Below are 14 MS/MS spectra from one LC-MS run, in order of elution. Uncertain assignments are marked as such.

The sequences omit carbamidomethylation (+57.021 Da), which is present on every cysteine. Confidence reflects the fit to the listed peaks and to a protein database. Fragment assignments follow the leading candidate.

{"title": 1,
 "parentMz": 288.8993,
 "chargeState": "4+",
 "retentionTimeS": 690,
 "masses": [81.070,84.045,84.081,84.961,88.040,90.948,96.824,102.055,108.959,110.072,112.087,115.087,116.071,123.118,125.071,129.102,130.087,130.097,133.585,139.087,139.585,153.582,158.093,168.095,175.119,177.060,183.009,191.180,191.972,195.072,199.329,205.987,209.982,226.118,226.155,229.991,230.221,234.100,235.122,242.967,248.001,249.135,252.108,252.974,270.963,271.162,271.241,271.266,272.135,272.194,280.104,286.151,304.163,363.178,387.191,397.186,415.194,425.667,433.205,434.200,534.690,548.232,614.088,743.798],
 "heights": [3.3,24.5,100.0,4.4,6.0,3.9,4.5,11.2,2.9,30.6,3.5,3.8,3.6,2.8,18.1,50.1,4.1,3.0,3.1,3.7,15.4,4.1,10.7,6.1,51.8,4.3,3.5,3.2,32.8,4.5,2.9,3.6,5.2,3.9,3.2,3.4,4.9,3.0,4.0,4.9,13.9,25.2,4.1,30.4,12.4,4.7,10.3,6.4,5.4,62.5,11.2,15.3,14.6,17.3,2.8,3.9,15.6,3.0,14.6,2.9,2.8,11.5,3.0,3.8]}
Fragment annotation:
84.05 imm(E-H2O)
84.08 imm(K-NH3)
88.04 imm(D)
102.06 imm(E)
110.07 imm(H)
112.09 imm(R-NH3)
125.07 b(2)-NH3 2+
133.59 b(2) 2+
153.58 b(3)-NH3 2+
158.09 y(1)-NH3
175.12 y(1)
226.12 y(5) 3+
249.14 b(2)-NH3
252.11 int. HGG
286.15 y(2)-H2O
304.16 y(2)
363.18 b(4)-NH3
387.19 y(6) 2+
415.19 y(3)-H2O
433.21 y(3)
548.23 y(4)
Likeliest peptide: KHGGPKDEER
Probability correct: 99%
Mods: none | Organism: Homo sapiens | Stretches of unproven order: K1-H2

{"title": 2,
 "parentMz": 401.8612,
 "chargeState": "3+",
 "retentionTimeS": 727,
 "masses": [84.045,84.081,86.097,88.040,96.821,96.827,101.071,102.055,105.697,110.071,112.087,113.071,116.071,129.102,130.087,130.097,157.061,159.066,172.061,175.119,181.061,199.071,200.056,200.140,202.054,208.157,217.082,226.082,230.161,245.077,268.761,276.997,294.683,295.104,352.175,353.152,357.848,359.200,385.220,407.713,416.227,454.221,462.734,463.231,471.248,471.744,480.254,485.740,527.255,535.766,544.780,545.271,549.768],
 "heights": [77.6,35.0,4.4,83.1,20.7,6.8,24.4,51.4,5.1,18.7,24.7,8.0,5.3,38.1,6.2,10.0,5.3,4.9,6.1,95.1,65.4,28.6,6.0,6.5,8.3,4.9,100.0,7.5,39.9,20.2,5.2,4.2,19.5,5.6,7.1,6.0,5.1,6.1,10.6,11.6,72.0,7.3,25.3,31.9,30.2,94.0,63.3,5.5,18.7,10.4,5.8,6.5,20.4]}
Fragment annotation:
84.05 imm(E-H2O)
84.08 imm(K-NH3)
88.04 a(1)
101.07 imm(Q)
102.06 imm(E)
112.09 imm(R-NH3)
175.12 y(1)
217.08 a(2)
230.16 y(3) 2+
245.08 b(2)
294.68 y(4) 2+
359.20 y(5) 2+
407.71 y(6)-NH3 2+
416.23 y(6) 2+
471.25 y(7)-H2O 2+
471.74 y(7)-NH3 2+
480.25 y(7) 2+
535.77 y(8)-H2O 2+
544.78 y(8) 2+
Likeliest peptide: DEQNEEKRR
Probability correct: 99%
Mods: none | Organism: Homo sapiens | Stretches of unproven order: K7-R8

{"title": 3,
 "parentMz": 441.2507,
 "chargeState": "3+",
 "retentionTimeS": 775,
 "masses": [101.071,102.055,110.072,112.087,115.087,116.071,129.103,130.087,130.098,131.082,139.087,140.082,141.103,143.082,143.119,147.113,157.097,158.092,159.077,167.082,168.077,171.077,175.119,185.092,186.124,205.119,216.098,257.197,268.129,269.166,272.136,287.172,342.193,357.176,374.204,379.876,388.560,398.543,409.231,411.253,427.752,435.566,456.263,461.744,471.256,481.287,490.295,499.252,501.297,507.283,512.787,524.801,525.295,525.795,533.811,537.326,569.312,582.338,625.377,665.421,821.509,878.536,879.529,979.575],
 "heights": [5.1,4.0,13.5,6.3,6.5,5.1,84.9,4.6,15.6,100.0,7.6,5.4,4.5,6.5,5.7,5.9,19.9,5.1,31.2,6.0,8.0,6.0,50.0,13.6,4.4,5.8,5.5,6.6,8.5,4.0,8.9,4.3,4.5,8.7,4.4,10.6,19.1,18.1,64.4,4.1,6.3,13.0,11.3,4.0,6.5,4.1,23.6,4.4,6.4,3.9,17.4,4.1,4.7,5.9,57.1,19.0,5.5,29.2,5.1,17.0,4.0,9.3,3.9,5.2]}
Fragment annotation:
110.07 imm(H)
112.09 imm(R-NH3)
129.10 int. GV-CO
131.08 a(2)
157.10 int. GV
158.09 y(1)-NH3
159.08 b(2)
167.08 int. PS-H2O
175.12 y(1)
185.09 int. PS
205.12 y(3) 2+
216.10 int. TGG
257.20 int. KK
269.17 y(4) 2+
357.18 int. APST
388.56 y(11) 3+
409.23 y(3)
481.29 y(9)-H2O 2+
490.30 y(9) 2+
499.25 int. PSTGGV
524.80 y(10)-H2O 2+
525.30 y(10)-NH3 2+
525.80 y(10)-NH3 2+ isotope
533.81 y(10) 2+
537.33 y(4)
582.34 y(11) 2+
665.42 y(5)
821.51 y(7)
878.54 y(8)
979.58 y(9)
Likeliest peptide: SAPSTGGVKKPHR
Probability correct: 99%
Mods: none | Organism: Homo sapiens | Stretches of unproven order: S1-A2, G7-V8, P11-H12

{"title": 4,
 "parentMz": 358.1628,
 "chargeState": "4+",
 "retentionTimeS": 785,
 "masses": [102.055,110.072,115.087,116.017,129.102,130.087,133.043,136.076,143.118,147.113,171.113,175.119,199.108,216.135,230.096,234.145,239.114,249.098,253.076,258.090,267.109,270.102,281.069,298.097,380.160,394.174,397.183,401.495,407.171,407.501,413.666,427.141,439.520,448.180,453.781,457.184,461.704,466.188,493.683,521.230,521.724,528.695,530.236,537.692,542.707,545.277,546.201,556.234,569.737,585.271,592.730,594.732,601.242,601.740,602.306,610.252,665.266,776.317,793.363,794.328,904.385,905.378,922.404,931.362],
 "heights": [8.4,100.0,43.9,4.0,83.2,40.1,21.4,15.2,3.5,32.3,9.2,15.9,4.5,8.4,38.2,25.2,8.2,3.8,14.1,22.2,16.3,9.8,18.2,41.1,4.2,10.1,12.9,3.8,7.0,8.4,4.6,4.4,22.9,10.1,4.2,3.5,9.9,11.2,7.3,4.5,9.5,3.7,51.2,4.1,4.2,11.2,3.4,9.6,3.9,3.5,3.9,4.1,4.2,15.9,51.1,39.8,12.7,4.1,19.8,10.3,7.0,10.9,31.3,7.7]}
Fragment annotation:
102.06 imm(E)
110.07 imm(H)
129.10 y(1)-H2O
130.09 y(1)-NH3
133.04 imm(C(cam))
147.11 y(1)
216.14 y(2)-H2O
230.10 int. PC-CO
234.15 y(2)
239.11 int. HE-CO
249.10 int. HE-H2O
258.09 int. PC
267.11 int. HE
270.10 int. CH-CO
298.10 int. CH
394.17 y(3)
397.18 y(6) 2+
407.17 y(9) 3+
407.50 y(9) 3+ isotope
427.14 int. CHE
439.52 y(10) 3+
461.70 y(7) 2+
521.23 y(8)-H2O 2+
521.72 y(8)-NH3 2+
530.24 y(8) 2+
601.24 y(9)-H2O 2+
601.74 y(9)-NH3 2+
610.25 y(9) 2+
793.36 y(6)
905.38 y(7)-NH3
922.40 y(7)
Likeliest peptide: LPCHENRECSK
Probability correct: 99%
Mods: only the fixed ones | Organism: Homo sapiens | Stretches of unproven order: N6-E8

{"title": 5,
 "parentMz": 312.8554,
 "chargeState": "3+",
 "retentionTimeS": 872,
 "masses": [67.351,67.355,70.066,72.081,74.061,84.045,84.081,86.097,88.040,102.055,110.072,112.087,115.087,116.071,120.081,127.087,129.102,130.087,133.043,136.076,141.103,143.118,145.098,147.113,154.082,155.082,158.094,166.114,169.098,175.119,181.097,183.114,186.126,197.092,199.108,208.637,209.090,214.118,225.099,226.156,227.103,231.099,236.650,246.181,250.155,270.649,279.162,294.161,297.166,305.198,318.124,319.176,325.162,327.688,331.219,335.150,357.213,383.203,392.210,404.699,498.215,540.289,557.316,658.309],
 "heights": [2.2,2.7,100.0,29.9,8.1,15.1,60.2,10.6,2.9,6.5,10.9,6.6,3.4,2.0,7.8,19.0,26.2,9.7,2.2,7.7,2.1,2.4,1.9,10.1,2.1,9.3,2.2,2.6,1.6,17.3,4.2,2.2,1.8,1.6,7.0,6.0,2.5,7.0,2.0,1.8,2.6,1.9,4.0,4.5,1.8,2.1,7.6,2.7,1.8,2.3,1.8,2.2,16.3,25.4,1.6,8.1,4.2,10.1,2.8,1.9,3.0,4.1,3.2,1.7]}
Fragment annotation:
72.08 imm(V)
74.06 y(1) 2+
84.05 imm(E-H2O)
84.08 imm(K-NH3)
102.06 imm(E)
120.08 imm(F)
129.10 b(2) 2+
130.09 y(1)-NH3
147.11 y(1)
246.18 y(2)
357.21 y(3)-H2O
Likeliest peptide: KKGFTEVK
Probability correct: 70%
Competing matches: another sequence or form, probability 30%

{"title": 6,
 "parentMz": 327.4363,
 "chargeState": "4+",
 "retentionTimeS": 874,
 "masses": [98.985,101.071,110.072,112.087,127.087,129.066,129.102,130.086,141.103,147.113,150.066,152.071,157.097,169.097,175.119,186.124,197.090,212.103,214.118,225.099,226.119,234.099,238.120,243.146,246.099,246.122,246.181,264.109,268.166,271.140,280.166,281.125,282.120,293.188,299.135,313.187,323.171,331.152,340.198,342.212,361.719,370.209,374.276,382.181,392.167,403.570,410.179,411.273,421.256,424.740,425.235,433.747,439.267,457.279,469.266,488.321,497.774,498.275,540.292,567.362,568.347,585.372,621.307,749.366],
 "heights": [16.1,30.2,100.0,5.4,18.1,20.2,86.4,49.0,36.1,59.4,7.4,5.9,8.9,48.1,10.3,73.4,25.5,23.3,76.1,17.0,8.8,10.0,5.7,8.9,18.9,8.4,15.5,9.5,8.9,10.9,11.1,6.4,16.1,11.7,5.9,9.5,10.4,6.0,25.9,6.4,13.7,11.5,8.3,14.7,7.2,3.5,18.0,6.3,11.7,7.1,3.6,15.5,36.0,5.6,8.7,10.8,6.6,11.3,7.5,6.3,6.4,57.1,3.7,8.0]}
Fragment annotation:
101.07 int. GA-CO
110.07 imm(H)
129.07 int. GA
129.10 y(1)-H2O
130.09 y(1)-NH3
147.11 y(1)
157.10 int. VG
186.12 a(2)
197.09 b(2)-NH3
212.10 int. PN
214.12 b(2)
225.10 int. SH
243.15 int. NK
246.18 y(2)
264.11 int. GSH-H2O
271.14 int. NVG
282.12 int. GSH
293.19 y(5) 2+
313.19 b(3)
340.20 int. PNK
342.21 a(4)
361.72 y(6) 2+
370.21 b(4)
374.28 y(3)
424.74 y(8)-H2O 2+
425.24 y(8)-NH3 2+
433.75 y(8) 2+
439.27 int. PNKV
469.27 y(9) 2+
488.32 y(4)
497.77 y(10) 2+
498.28 b(6)
568.35 y(5)-NH3
585.37 y(5)
Likeliest peptide: VNVGAGSHPNKVK
Probability correct: 99%
Mods: none | Organism: Homo sapiens | Stretches of unproven order: V1-N2

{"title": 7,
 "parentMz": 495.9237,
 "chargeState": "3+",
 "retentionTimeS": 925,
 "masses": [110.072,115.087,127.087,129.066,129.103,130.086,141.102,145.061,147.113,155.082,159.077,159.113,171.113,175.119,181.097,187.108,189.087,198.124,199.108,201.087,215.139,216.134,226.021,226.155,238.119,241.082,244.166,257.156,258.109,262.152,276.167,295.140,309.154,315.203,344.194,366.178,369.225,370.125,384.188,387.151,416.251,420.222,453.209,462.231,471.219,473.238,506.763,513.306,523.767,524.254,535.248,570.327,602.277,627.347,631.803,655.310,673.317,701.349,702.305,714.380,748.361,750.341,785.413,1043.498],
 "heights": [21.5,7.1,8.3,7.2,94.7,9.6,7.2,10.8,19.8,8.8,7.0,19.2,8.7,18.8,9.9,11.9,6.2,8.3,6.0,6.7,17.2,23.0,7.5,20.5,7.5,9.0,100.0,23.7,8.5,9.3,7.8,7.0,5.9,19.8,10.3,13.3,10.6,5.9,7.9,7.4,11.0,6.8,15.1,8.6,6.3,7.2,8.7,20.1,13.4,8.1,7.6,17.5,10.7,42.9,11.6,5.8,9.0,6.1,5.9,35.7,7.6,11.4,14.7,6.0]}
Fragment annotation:
129.10 y(1)-H2O
130.09 y(1)-NH3
147.11 y(1)
159.11 a(2)
187.11 b(2)
226.16 y(2)-H2O
244.17 y(2)
257.16 y(5) 2+
315.20 b(3)
344.19 int. SKQ
387.15 int. QEE
416.25 y(4)
473.24 int. SKQE
513.31 y(5)
570.33 y(6)
627.35 y(7)
701.35 b(6)
714.38 y(8)
785.41 y(9)
1043.50 y(11)
Likeliest peptide: VSKQEEASGGPTAPK
Probability correct: 99%
Mods: none | Organism: Homo sapiens | Stretches of unproven order: V1-S2, T12-A13

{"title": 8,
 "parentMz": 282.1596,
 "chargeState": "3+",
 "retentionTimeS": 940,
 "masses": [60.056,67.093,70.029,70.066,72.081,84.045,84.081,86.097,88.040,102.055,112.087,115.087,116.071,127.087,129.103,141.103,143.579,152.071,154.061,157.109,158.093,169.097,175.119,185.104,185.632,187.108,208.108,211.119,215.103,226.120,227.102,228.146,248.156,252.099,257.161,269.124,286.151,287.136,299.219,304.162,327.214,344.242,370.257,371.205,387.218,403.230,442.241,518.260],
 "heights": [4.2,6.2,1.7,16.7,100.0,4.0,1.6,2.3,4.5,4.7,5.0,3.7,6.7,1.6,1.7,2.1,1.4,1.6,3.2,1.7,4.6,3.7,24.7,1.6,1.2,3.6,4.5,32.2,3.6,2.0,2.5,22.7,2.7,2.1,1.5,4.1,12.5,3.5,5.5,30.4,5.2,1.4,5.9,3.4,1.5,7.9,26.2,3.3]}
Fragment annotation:
72.08 imm(V)
84.05 imm(E-H2O)
88.04 imm(D)
102.06 imm(E)
112.09 imm(R-NH3)
143.58 y(2)-H2O 2+
157.11 y(1)-H2O
158.09 y(1)-NH3
175.12 y(1)
187.11 int. VD-CO
211.12 b(2)-NH3
215.10 int. VD
228.15 b(2)
286.15 y(2)-H2O
287.14 y(2)-NH3
299.22 a(3)
304.16 y(2)
327.21 b(3)
371.21 int. RVD
387.22 y(6) 2+
403.23 y(3)
442.24 b(4)
518.26 y(4)
Likeliest peptide: ARVDVER
Probability correct: 99%
Mods: none | Organism: Homo sapiens | Stretches of unproven order: none

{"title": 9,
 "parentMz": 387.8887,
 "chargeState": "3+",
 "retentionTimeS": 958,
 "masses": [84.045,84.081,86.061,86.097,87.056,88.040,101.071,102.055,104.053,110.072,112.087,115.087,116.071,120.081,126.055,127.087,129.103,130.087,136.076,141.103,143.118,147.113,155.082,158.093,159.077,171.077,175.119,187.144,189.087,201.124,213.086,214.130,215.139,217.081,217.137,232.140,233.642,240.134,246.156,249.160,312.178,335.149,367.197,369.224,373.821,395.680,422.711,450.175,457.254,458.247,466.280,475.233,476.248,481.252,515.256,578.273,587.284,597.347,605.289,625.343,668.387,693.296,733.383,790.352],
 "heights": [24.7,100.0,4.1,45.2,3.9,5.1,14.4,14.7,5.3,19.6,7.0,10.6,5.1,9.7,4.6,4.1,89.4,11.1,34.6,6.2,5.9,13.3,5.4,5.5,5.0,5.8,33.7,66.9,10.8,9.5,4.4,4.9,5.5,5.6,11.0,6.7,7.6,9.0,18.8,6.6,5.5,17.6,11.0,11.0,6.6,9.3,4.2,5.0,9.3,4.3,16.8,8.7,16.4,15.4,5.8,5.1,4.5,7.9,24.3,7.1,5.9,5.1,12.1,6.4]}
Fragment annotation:
112.09 imm(R-NH3)
158.09 y(1)-NH3
175.12 y(1)
233.64 y(4) 2+
312.18 y(10) 3+
369.22 y(3)
457.25 b(5)
466.28 y(4)
597.35 a(7)
625.34 b(7)
Likeliest peptide: ARATGPAAPPPR
Probability correct: 90%
Mods: none | Organism: Homo sapiens | Stretches of unproven order: A1-R2, A3-G5, P6-A7

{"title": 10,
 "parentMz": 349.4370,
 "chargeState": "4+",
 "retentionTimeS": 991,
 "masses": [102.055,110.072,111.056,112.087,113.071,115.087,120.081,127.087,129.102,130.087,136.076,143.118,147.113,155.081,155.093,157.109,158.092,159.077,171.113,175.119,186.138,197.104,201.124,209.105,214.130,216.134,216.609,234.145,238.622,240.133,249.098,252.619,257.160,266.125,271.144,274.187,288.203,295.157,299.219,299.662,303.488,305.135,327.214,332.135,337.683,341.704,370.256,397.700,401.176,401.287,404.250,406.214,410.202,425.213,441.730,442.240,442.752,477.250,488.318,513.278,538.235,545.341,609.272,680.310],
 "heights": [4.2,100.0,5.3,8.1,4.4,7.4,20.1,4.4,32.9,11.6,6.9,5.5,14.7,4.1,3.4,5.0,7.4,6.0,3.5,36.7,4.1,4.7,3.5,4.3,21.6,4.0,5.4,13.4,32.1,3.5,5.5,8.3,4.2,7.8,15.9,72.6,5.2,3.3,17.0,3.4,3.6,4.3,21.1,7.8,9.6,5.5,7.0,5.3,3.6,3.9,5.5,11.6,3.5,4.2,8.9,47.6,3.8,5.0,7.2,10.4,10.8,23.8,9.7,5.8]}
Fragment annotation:
102.06 imm(E)
110.07 imm(H)
112.09 imm(R-NH3)
143.12 int. GL-CO
157.11 y(1)-H2O
158.09 y(1)-NH3
171.11 int. GL
175.12 y(1)
186.14 a(2)
197.10 b(2)-NH3
209.11 int. AH
214.13 b(2)
257.16 y(2)-NH3
271.14 y(6) 3+
274.19 y(2)
299.22 a(3)
327.21 b(3)
337.68 y(5) 2+
397.70 y(6)-NH3 2+
401.18 int. ERD
406.21 y(6) 2+
425.21 b(4)-NH3
441.73 y(7) 2+
442.24 b(4)
477.25 y(8) 2+
513.28 b(5)
538.24 int. HERD
Likeliest peptide: RGLDAAHERDVR
Probability correct: 99%
Mods: none | Organism: Homo sapiens | Stretches of unproven order: R1-G2, E8-D10

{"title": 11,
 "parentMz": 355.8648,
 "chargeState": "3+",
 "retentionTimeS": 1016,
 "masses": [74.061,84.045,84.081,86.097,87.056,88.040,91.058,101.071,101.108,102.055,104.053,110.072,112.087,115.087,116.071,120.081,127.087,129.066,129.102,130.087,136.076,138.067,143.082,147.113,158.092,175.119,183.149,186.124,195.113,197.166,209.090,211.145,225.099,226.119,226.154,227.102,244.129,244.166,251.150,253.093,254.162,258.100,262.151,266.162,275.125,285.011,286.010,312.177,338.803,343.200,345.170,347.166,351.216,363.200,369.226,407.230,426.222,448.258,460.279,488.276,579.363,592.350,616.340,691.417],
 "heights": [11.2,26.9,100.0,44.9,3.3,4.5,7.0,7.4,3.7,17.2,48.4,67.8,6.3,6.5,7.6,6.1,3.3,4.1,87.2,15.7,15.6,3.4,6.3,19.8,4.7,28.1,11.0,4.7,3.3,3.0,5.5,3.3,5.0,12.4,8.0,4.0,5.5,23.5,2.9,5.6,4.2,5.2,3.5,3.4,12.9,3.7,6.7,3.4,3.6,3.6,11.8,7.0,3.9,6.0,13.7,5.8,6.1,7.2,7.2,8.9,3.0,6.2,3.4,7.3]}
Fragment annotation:
74.06 y(1) 2+
84.08 imm(K-NH3)
88.04 imm(D)
101.11 imm(K)
104.05 imm(M)
129.10 y(1)-H2O
130.09 y(1)-NH3
136.08 imm(Y)
147.11 y(1)
226.15 y(2)-H2O
244.17 y(2)
407.23 y(3)
592.35 y(5)
691.42 y(6)
Likeliest peptide: MDKVGKYPK
Probability correct: 95%
Mods: none | Organism: Homo sapiens | Stretches of unproven order: M1-K3, G5-K6

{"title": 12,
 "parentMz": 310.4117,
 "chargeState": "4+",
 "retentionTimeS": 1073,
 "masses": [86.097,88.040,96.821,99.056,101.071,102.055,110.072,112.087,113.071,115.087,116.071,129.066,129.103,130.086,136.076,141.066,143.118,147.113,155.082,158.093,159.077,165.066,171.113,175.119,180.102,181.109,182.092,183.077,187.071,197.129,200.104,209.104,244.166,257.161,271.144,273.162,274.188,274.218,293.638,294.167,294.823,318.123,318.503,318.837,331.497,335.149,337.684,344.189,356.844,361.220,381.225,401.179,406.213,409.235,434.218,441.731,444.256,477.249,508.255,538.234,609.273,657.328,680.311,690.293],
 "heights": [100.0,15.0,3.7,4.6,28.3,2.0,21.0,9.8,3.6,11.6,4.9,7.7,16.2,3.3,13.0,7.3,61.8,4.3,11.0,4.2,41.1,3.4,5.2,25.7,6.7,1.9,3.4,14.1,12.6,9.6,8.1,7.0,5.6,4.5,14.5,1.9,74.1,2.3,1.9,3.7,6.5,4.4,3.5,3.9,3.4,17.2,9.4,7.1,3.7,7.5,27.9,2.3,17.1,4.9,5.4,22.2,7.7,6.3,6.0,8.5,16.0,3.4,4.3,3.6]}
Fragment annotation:
86.10 imm(L/I)
88.04 imm(D)
102.06 imm(E)
110.07 imm(H)
112.09 imm(R-NH3)
143.12 a(2)
158.09 y(1)-NH3
159.08 int. DA-CO
171.11 b(2)
175.12 y(1)
181.11 int. AH-CO
187.07 int. DA
209.10 int. AH
257.16 y(2)-NH3
271.14 y(6) 3+
273.16 y(4) 2+
274.19 y(2)
294.82 y(7) 3+
318.50 y(8) 3+
318.84 y(8) 3+ isotope
337.68 y(5) 2+
356.84 y(9) 3+
401.18 int. ERD
406.21 y(6) 2+
441.73 y(7) 2+
477.25 y(8) 2+
538.23 int. HERD
657.33 y(5)-NH3
Likeliest peptide: GLDAAHERDVR
Probability correct: 99%
Mods: none | Organism: Homo sapiens | Stretches of unproven order: G1-L2, R8-D9

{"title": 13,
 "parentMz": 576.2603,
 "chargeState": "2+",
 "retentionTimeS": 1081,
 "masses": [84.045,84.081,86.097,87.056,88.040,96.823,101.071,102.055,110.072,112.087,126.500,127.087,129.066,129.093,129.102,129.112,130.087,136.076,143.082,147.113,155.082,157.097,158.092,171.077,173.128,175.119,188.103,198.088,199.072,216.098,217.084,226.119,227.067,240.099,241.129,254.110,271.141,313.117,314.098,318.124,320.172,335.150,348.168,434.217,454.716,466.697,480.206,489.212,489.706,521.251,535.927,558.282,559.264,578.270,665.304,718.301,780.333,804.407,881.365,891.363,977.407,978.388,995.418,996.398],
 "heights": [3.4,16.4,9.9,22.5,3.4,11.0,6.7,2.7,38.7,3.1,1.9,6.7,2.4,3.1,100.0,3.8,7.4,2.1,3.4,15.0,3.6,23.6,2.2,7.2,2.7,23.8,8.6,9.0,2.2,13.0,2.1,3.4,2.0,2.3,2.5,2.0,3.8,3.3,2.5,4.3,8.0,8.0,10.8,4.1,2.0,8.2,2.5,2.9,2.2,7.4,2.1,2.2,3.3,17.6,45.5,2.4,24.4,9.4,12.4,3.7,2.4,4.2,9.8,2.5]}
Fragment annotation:
87.06 imm(N)
88.04 imm(D)
112.09 imm(R-NH3)
129.10 a(2)
157.10 b(2)
158.09 y(1)-NH3
175.12 y(1)
188.10 int. NT-CO
198.09 int. NT-H2O
199.07 int. TD-H2O
216.10 int. NT
217.08 int. TD
254.11 b(3)-NH3
271.14 b(3)
318.12 y(2)-NH3
335.15 y(2)
434.22 y(3)
489.21 y(9)-H2O 2+
489.71 y(9)-NH3 2+
521.25 y(4)
578.27 y(5)
665.30 y(6)
718.30 b(8)
780.33 y(7)
881.37 y(8)
977.41 b(10)
978.39 y(9)-NH3
995.42 y(9)
Likeliest peptide: GVNTDSGSVCR
Probability correct: 99%
Mods: only the fixed ones | Organism: Homo sapiens | Stretches of unproven order: G1-V2

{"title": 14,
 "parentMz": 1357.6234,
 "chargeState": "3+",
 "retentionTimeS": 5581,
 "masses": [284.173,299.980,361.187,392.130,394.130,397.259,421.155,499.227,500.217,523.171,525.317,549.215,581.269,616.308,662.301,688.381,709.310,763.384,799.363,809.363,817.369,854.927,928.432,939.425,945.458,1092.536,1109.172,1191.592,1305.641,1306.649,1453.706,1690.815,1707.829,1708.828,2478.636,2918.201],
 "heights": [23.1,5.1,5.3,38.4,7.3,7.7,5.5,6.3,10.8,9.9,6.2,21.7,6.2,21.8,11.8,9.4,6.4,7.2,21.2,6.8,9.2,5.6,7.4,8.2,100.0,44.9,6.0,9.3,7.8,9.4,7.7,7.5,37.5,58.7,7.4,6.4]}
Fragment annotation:
284.17 y(2)
361.19 int. FNV
392.13 b(3)
397.26 y(3)
421.16 int. PCY
523.17 b(4)
525.32 y(4)
549.22 int. PCYQ
616.31 int. PGTFNV
662.30 int. PCYQL
688.38 y(5)
928.43 y(7)-NH3
939.43 b(8)
945.46 y(7)
1092.54 y(8)
1191.59 y(9)
1305.64 y(10)
1306.65 y(10) isotope
1690.82 y(14)-NH3
1707.83 y(14)
1708.83 y(14) isotope
Likeliest peptide: MMEMFGLVEKDFSSVEGVSMEPGTFNVFPCYQLHK
Probability correct: 90%
Mods: only the fixed ones | Organism: Homo sapiens | Stretches of unproven order: M1-E3, F5-V8, E9-E21, P22-F25, P29-C30, H34-K35

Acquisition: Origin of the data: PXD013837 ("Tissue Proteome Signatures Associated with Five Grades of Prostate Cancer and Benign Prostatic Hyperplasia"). The sample is from Homo sapiens. Radical prostatectomy tissue in RNAlater, lysed in 6 M urea/DTT, reduced, alkylated, trypsin digested, HLB SPE desalted; nanoLC C18 reversed phase, Orbitrap positive-mode data-dependent HCD, label-free. Conditions of this sample: material: prostate tissue; clinical group: benign prostatic hyperplasia. Digestion was done with trypsin. Measured on Q Exactive (HCD).